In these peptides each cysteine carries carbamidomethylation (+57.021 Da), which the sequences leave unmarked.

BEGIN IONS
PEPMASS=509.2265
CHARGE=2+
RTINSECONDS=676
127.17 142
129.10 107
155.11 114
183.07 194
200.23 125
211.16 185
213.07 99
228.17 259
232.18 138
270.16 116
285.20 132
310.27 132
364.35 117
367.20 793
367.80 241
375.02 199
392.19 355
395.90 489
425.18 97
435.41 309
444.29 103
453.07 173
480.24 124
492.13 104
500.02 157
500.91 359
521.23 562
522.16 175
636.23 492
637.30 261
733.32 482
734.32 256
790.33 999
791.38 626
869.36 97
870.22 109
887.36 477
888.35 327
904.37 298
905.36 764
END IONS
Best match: INGPDECGR
Match probability: 99%
PTMs: only the fixed ones | Calculated monoisotopic mass: 1016.4345 Da | Bonds covered: 7 of 8 | Observed mass: 1016.438 Da
Marked peaks:
m/z 232.18: y2
m/z 392.19: y3
m/z 521.23: y4
m/z 636.23: y5
m/z 733.32: y6
m/z 367.20: y6^2
m/z 790.33: y7
m/z 395.90: y7^2
m/z 904.37: y8
m/z 228.17: b2
m/z 285.20: b3
m/z 887.36: y8-NH3
m/z 211.16: b2-NH3
m/z 480.24: b5-NH3
m/z 200.23: a2
m/z 522.16: y4 isotope
m/z 637.30: y5 isotope
m/z 734.32: y6 isotope
m/z 791.38: y7 isotope
m/z 888.35: y8-NH3 isotope

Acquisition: Biological source: Sus scrofa domesticus. The study asks which proteins in seminal plasma extracellular vesicles relate to sperm motility in boars. Eight Duroc boars were split into high and low sperm motility groups (four each), and vesicle proteomes were compared by label-free LC-MS/MS alongside whole-transcriptome sequencing. Conditions of this sample: strain: Duroc; material: seminal plasma extracellular vesicles; method: nano-LC C18, Orbitrap Fusion Lumos, positive mode, data-dependent acquisition. Proteolytic enzyme: trypsin. The fragmentation method was HCD. Low-resolution MS/MS; allow 0.5 m/z on fragment masses.